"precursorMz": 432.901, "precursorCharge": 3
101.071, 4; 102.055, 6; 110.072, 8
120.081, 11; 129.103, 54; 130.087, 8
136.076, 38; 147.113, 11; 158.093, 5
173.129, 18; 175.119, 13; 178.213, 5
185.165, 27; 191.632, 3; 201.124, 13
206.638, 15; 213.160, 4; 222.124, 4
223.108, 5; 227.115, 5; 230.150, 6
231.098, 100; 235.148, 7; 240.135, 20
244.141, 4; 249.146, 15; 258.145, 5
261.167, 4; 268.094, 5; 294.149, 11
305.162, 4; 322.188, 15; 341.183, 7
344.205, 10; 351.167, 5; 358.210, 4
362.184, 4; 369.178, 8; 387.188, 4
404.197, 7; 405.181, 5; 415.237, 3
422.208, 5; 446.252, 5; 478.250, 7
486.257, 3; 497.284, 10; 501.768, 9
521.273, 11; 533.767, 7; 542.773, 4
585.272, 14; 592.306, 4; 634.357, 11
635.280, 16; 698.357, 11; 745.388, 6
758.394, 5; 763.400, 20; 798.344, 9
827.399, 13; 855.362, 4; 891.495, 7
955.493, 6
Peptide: LVEKELYQM[Oxidation]K, 99%
Formula: C58H97N13O18S
Assigned peaks:
  147.113 y(1)
  294.149 y(2)
  422.208 y(3)
  585.272 y(4)
  698.357 y(5)
  827.399 y(6)
  955.493 y(7)
  478.250 y(7)^2
  542.773 y(8)^2
  362.184 y(8)^3
  592.306 y(9)^2
  213.160 b(2)
  129.103 y(1)-H2O
  130.087 y(1)-NH3
  230.150 y(2)-CH4SO
  358.210 y(3)-CH4SO
  404.197 y(3)-H2O
  405.181 y(3)-NH3
  521.273 y(4)-CH4SO
  634.357 y(5)-CH4SO
  763.400 y(6)-CH4SO
  891.495 y(7)-CH4SO
  446.252 y(7)-CH4SO^2
  533.767 y(8)-H2O^2
  185.165 a(2)
  369.178 int. EKE-H2O
  387.188 int. EKE
  486.257 int. VEKE
  101.071 immonium Q
  102.055 immonium E
  136.076 immonium Y

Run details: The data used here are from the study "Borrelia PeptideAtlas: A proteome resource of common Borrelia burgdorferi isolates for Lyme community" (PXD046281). Species: Borreliella burgdorferi.